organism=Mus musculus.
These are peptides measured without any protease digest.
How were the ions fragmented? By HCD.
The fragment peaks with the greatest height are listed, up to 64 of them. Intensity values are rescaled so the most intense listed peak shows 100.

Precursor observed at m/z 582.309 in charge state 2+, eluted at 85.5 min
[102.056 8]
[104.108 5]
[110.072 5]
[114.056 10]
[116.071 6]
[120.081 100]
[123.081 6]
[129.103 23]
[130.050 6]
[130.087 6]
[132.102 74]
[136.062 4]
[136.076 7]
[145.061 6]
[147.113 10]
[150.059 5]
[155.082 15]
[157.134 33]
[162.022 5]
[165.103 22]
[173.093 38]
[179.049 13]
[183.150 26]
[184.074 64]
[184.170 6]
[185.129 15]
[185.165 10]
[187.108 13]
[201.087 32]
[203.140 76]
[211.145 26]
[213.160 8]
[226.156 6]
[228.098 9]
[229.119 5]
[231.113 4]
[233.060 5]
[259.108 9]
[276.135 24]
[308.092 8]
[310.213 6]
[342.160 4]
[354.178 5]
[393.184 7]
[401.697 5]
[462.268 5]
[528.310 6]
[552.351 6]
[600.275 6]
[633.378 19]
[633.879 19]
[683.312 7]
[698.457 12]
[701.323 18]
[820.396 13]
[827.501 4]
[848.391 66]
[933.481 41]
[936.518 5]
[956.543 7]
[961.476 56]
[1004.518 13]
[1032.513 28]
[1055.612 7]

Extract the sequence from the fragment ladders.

From precursor m/z 582.309 and charge 2+, the neutral mass comes to 1162.603 Da.

Start at 19.018 (water plus a proton) and follow the y series from the C-terminus:
y1 132.102: +113.084 = L/I
y2 203.140: +71.038 = A
y ion 936.518: +733.378 = an unassigned stretch
From the final y ion to the whole peptide (MH+): 227.09 = an unassigned stretch

Reading from the N-terminal end, the b series starts at a proton (1.007):
b1 114.056: +113.049 = A with the terminal +42.01
b2 228.098: +114.042 = N
b ion 600.275: +372.177 = perhaps W + W
b ion 701.323: +101.048 = T
b ion 848.391: +147.068 = F
b ion 961.476: +113.085 = L/I
b ion 1032.513: +71.037 = A
The gap from the last b ion to the whole peptide (MH+, less water) is 113.09, which corresponds to L/I

Result: (ac)-AN(372.177 Da)TFLAL, incomplete where a mass is shown. Read L as L or I.

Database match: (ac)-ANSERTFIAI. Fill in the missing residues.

372.177: SER, 372.176 by calculation
Whole peptide: calculated 1162.598 Da, measured 1162.603.

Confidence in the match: 0.99
Ion assignments:
mz,ion
102.056,immonium E
114.056,b1
120.081,immonium F
132.102,y1
185.129,y2-18
203.140,y2
228.098,b2
342.160,b6-18^2+
600.275,b5
683.312,b6-18
701.323,b6
820.396,a7
848.391,b7
933.481,a8
936.518,y8
961.476,b8
1004.518,a9
1032.513,b9